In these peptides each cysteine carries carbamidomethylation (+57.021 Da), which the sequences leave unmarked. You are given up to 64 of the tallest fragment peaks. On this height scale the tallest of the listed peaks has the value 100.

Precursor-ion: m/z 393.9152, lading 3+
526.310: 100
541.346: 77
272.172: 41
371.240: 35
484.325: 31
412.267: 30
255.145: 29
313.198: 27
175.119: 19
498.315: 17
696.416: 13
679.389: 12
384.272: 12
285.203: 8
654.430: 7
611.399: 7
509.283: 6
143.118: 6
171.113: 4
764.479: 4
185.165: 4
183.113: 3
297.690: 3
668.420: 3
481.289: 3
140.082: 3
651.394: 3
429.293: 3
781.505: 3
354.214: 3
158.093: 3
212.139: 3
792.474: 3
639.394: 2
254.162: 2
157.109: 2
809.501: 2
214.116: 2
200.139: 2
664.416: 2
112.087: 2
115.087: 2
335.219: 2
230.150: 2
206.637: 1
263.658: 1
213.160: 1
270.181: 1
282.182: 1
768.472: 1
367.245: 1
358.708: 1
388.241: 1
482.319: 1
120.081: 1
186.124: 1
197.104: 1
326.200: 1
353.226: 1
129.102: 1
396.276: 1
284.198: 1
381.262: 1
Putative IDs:
#1 RGVVNLGLVPR [0.99]
Monoisotopic mass: 1178.7248 Da
Precursor error: -0.9 ppm
Matched intensity: 92%
Neutral mass: 1178.724 Da
Order not fixed by the main ion series: R1-V3
Explained peaks:
* 112.087 = Imm-R-NH3
* 143.118 = internal LG-CO
* 157.109 = y1-H2O
* 158.093 = y1-NH3
* 171.113 = internal LG
* 175.119 = y1
* 185.165 = internal LV-CO
* 186.124 = y3²⁺
* 197.104 = b2-NH3
* 206.637 = b4²⁺
* 213.160 = internal LV
* 254.162 = y2-H2O
* 255.145 = y2-NH3
* 263.658 = b5²⁺
* 270.181 = internal GLV
* 272.172 = y2
* 284.198 = internal LGL
* 285.203 = a3
* 313.198 = b3
* 354.214 = y3-NH3
* 371.240 = y3
* 384.272 = a4
* 388.241 = precursor-NH3³⁺
* 412.267 = b4
* 484.325 = y4
* 498.315 = a5
* 509.283 = b5-NH3
* 526.310 = b5
* 541.346 = y5
* 611.399 = a6
* 639.394 = b6
* 654.430 = y6
* 668.420 = a7
* 679.389 = b7-NH3
* 696.416 = b7
* 768.472 = y7
* 781.505 = a8
* 792.474 = b8-NH3
* 809.501 = b8

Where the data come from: For these spectra the fragmentation method was HCD. Material: synthetic peptides.